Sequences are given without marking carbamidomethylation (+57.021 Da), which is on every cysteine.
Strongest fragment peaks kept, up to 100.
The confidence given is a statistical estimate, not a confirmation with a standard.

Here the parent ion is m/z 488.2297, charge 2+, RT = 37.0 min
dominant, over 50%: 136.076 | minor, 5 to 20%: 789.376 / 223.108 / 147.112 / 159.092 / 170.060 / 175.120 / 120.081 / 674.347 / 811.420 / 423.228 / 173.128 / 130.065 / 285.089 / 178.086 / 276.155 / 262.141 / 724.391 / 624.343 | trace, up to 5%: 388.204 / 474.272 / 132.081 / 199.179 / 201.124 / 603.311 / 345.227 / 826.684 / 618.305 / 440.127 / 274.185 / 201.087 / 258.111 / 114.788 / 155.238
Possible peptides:
  WDAEELGR [99%]
Elemental formula: C42H62N12O15; Calculated monoisotopic mass: 974.4458 Da; Cleavages seen: 6 of 7; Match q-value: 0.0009; Residues whose order the peaks leave open: L6-G7
Ions assigned: 789.376 y7+; 159.092 imm. W; 175.120 y1+; 674.347 y6+; 474.272 y4+; 603.311 y5+; 345.227 y3+

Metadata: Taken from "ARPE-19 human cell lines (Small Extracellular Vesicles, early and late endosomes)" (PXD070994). Organism of origin: Homo sapiens. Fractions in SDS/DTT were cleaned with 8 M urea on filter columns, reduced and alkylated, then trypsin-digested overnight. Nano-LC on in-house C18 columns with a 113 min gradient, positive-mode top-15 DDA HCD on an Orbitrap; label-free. The sample: strain: ARPE-19; material: late endosomes; genotype: wild type. The protease here was trypsin. Mass spectrometer used: Q Exactive HF.